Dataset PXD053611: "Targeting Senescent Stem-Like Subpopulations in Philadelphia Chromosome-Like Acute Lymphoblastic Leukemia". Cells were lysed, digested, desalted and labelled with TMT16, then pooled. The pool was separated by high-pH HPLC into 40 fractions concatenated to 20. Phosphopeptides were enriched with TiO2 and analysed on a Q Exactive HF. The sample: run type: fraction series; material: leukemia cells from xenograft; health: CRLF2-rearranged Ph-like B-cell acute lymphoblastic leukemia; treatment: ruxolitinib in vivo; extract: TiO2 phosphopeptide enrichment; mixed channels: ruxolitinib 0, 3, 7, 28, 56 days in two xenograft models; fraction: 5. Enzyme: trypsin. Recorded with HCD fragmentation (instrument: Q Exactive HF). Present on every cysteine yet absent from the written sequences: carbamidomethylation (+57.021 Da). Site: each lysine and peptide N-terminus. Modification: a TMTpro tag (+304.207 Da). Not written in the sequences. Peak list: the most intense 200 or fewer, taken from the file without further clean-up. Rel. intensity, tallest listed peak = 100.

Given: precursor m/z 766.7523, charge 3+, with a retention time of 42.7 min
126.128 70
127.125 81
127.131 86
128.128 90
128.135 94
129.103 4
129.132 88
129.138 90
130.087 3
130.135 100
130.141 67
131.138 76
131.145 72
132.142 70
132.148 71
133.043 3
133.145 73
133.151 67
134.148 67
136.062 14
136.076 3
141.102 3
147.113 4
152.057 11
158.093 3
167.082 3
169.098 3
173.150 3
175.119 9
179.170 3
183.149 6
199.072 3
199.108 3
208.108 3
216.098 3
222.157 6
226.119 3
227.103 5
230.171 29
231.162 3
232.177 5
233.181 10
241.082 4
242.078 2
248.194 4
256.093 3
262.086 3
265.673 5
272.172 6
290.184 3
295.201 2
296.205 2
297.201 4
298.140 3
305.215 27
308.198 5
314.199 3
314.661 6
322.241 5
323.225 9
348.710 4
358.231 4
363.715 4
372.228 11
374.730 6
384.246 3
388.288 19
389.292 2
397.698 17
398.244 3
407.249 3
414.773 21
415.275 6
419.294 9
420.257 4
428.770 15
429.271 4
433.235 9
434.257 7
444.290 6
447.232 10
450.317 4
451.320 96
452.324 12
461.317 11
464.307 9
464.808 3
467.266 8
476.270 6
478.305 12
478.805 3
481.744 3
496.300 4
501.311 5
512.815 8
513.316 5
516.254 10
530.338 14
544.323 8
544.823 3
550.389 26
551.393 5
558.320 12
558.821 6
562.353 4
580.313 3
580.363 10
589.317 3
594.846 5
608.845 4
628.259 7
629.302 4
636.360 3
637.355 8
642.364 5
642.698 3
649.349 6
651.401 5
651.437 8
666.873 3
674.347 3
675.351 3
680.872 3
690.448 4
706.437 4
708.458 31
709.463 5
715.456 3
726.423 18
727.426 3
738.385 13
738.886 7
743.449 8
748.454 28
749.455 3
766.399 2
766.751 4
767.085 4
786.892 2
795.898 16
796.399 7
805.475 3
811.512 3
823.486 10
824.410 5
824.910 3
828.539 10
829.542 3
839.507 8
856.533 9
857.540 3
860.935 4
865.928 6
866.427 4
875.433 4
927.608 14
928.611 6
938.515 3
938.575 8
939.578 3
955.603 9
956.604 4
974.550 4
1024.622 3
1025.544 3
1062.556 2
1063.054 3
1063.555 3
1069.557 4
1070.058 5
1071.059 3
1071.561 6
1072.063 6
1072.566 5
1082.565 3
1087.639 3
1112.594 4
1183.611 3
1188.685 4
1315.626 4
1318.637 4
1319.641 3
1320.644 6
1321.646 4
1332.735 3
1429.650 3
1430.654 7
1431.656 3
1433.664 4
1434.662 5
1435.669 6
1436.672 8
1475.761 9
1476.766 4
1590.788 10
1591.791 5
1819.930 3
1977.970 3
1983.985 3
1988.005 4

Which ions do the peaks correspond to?
451.320,y1
550.389,y2
651.437,y3
708.458,y4
823.486,y5
938.515,y6
1025.544,y7
1082.565,y8
1183.611,y9
461.317,b1
231.162,b1^2
308.198,b3^2
743.449,b4
372.228,b4^2
856.533,b5
428.770,b5^2
955.603,b6
478.305,b6^2
558.320,b7^2
608.845,b8^2
637.355,b9^2
680.872,b10^2
1475.761,b11
738.385,b11^2
1590.788,b12
795.898,b12^2
824.410,b13^2
690.448,y4-H2O
805.475,y5-H2O
1819.930,y15-H2O
501.311,b2-NH3
726.423,b4-NH3
363.715,b4-NH3^2
839.507,b5-NH3
420.257,b5-NH3^2
938.575,b6-NH3
786.892,b12-H2O^2
865.928,b14-H2O^2
715.456,a4
828.539,a5
927.608,a6
766.751,precursor^3
226.119,int. PQ
262.086,int. CT
133.043,immonium C(cam)
305.215,whole tag
126.128,reporter ion
127.125,reporter ion
127.131,reporter ion
128.128,reporter ion
128.135,reporter ion
129.132,reporter ion
129.138,reporter ion
130.135,reporter ion
130.141,reporter ion
131.138,reporter ion
131.145,reporter ion
132.142,reporter ion
132.148,reporter ion
133.145,reporter ion
133.151,reporter ion
134.148,reporter ion
429.271,b5^2 M+1
452.324,y1 M+1
478.805,b6^2 M+1
551.393,y2 M+1
558.821,b7^2 M+1
709.463,y4 M+1
727.426,b4-NH3 M+1
738.886,b11^2 M+1
767.085,precursor^3 M+1
796.399,b12^2 M+1
824.910,b13^2 M+1
829.542,a5 M+1
857.540,b5 M+1
866.427,b14-H2O^2 M+1
928.611,a6 M+1
939.578,b6-NH3 M+1
956.604,b6 M+1
1476.766,b11 M+1
1591.791,b12 M+1

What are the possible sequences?
* RGPQLVCTGSDDGTVK, firm